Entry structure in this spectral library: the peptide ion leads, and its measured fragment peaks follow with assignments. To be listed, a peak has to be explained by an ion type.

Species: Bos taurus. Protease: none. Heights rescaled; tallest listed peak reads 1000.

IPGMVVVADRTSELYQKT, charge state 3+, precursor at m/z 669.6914
<101.071, 22> [Imm-Q];
<102.054, 20> [y1-H2O];
<136.075, 123> [Imm-Y];
<155.081, 41> [int PG];
<183.149, 28> [a2];
<211.143, 20> [b2];
<248.159, 33> [y2];
<286.121, 41> [int PGM];
<385.189, 40> [int PGMV];
<484.255, 31> [int PGMVV];
<563.297, 12> [y9 2+];
<746.891, 14> [y13-NH3 2+];
<764.382, 15> [y6-NH3];
<947.488, 32> [y17 2+];
<1311.642, 31> [y11];
<1355.687, 151> [b13];
<1410.711, 73> [y12];
<1468.771, 67> [b14];
<1492.750, 13> [y13-NH3];
<1509.781, 156> [y13];
<1608.851, 125> [y14];
<1739.892, 86> [y15];
<1778.902, 58> [y16-H2O];
<1796.913, 383> [y16];
<1875.950, 76> [y17-H2O];
<1893.968, 1000> [y17];
<2007.044, 162> [p]
Confidence: almost certain

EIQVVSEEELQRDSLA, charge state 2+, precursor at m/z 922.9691
<101.071, 32> [Imm-Q];
<203.138, 15> [y2];
<215.138, 49> [a2];
<225.123, 38> [b2-H2O];
<228.133, 34> [int QV];
<242.149, 19> [int IQ];
<243.133, 25> [b2];
<327.201, 25> [int QVV];
<353.181, 206> [b3-H2O];
<371.191, 297> [b3];
<442.264, 21> [a4];
<452.249, 119> [b4-H2O];
<470.259, 250> [b4];
<541.332, 18> [a5];
<551.318, 45> [b5-H2O];
<561.297, 100> [y5];
<569.328, 106> [b5];
<638.351, 20> [b6-H2O];
<656.360, 26> [b6];
<689.356, 88> [y6];
<767.390, 17> [b7-H2O];
<801.896, 13> [y14 2+];
<802.443, 66> [y7];
<914.449, 35> [b8];
<931.481, 93> [y8];
<1043.489, 41> [b9];
<1060.523, 168> [y9];
<1171.549, 17> [y10-H2O];
<1189.566, 169> [y10];
<1258.587, 55> [y11-H2O];
<1276.596, 1000> [y11];
<1357.655, 34> [y12-H2O];
<1375.665, 645> [y12];
<1440.731, 51> [b12];
<1456.722, 22> [y13-H2O];
<1474.732, 299> [y13];
<1555.750, 26> [b13];
<1584.782, 89> [y14-H2O];
<1602.794, 61> [y14];
<1624.773, 96> [b14-H2O];
<1642.779, 86> [b14]
Confidence: almost certain

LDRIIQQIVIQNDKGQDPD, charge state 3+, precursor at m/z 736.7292
<101.071, 17> [Imm-Q];
<185.164, 12> [int IV-CO];
<213.159, 13> [int IV];
<231.097, 272> [y2];
<242.149, 16> [int IQ];
<346.124, 53> [y3];
<425.742, 14> [b7-NH3 2+];
<508.717, 16> [y9 2+];
<611.389, 39> [b5];
<659.291, 15> [y6];
<739.445, 76> [b6];
<774.325, 41> [y7];
<839.505, 35> [a7];
<867.502, 453> [b7];
<888.365, 115> [y8];
<962.575, 33> [b8-H2O];
<980.587, 368> [b8];
<981.028, 35> [b17-NH3 2+];
<999.397, 82> [y9-NH3];
<1016.423, 91> [y9];
<1051.657, 26> [a9];
<1079.654, 310> [b9];
<1112.480, 12> [y10-NH3];
<1129.507, 286> [y10];
<1164.746, 12> [a10];
<1192.739, 100> [b10];
<1211.548, 23> [y11-NH3];
<1228.575, 91> [y11];
<1320.793, 11> [b11];
<1863.037, 151> [b16];
<1978.062, 1000> [b17]
Confidence: almost certain

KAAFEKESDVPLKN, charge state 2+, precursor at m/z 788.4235
<183.149, 10> [int PL-CO];
<211.144, 16> [int PL];
<261.155, 66> [y2];
<339.238, 61> [int PLK];
<418.244, 11> [b4];
<454.264, 10> [y4-NH3];
<471.291, 110> [y4];
<547.286, 20> [b5];
<570.359, 40> [y5];
<675.381, 18> [b6];
<772.419, 12> [y7];
<779.416, 19> [p-H2O 2+];
<804.422, 15> [b7];
<901.460, 18> [y8];
<988.470, 11> [b9-H2O];
<1006.481, 88> [b9];
<1029.554, 26> [y9];
<1077.554, 26> [a10];
<1087.539, 25> [b10-H2O];
<1105.549, 292> [b10];
<1158.596, 24> [y10];
<1174.613, 19> [a11];
<1202.599, 65> [b11];
<1287.693, 41> [a12];
<1305.663, 25> [y11];
<1315.685, 195> [b12];
<1376.698, 50> [y12];
<1443.780, 157> [b13];
<1447.737, 43> [y13];
<1575.832, 1000> [p]
Confidence: almost certain

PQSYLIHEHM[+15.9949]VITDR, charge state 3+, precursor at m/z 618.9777
<110.071, 13> [Imm-H];
<175.119, 18> [y1];
<198.123, 21> [a2];
<226.118, 71> [b2];
<313.150, 13> [b3];
<504.276, 11> [y4];
<603.344, 18> [y5];
<612.971, 23> [p-H2O 3+];
<686.385, 16> [y6-CH4SO];
<750.377, 20> [y6];
<823.445, 18> [y7-CH4SO];
<887.438, 47> [y7];
<968.479, 21> [b8];
<1016.481, 28> [y8];
<1089.542, 28> [y9-CH4SO];
<1105.536, 16> [b9];
<1153.540, 77> [y9];
<1266.614, 45> [y10];
<1351.647, 12> [b11];
<1379.699, 31> [y11];
<1478.773, 18> [y12-CH4SO];
<1542.770, 60> [y12];
<1565.801, 156> [y13-CH4SO];
<1611.787, 19> [y13-H2O];
<1629.801, 433> [y13];
<1693.855, 44> [y14-CH4SO];
<1740.840, 151> [y14-NH3];
<1757.859, 126> [y14];
<1854.907, 1000> [p]
Confidence: almost certain